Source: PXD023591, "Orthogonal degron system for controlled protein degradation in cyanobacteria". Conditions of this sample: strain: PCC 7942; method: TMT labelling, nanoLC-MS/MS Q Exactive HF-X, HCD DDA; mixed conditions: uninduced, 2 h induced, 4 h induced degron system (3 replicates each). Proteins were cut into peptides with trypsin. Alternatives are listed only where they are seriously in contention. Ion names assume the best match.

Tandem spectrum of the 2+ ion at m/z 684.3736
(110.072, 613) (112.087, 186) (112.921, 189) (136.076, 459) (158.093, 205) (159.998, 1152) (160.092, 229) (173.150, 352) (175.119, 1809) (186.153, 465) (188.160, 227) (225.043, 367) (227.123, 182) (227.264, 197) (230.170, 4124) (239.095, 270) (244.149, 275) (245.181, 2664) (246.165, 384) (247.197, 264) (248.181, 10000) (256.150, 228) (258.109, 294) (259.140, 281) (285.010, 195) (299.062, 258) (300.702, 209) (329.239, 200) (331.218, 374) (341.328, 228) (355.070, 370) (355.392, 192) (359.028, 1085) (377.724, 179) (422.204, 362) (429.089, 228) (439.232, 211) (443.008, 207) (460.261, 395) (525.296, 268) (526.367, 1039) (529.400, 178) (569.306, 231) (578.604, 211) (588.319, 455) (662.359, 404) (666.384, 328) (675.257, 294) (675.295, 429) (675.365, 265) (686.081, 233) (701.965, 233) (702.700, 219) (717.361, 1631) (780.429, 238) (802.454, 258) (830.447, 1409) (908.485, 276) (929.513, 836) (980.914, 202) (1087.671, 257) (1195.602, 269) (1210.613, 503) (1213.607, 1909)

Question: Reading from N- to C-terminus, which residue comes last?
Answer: R = arginine.

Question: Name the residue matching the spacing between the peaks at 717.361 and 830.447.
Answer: Measured gap 113.086 versus residue mass 113.084: a match to leucine or isoleucine (L/I).

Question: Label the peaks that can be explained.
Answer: [(175.119, "y1"), (439.232, "y3"), (780.429, "y6"), (908.485, "y7"), (331.218, "b1"), (460.261, "b2"), (588.319, "b3"), (717.361, "b4"), (830.447, "b5"), (929.513, "b6"), (158.093, "y1-NH3"), (259.140, "y2-NH3"), (422.204, "y3-NH3"), (802.454, "a5"), (675.365, "parent-H2O++"), (112.087, "R-NH3 immonium"), (136.076, "Y immonium"), (230.170, "cleaved tag")]

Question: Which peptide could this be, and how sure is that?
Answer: {"[TMT6plex]-TEQEIVYTR": "99%"}

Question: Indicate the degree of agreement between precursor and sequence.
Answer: m/z calculated: 684.3720. Resulting error: +2.3 ppm.

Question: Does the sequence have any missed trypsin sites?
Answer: Missed cleavages: none.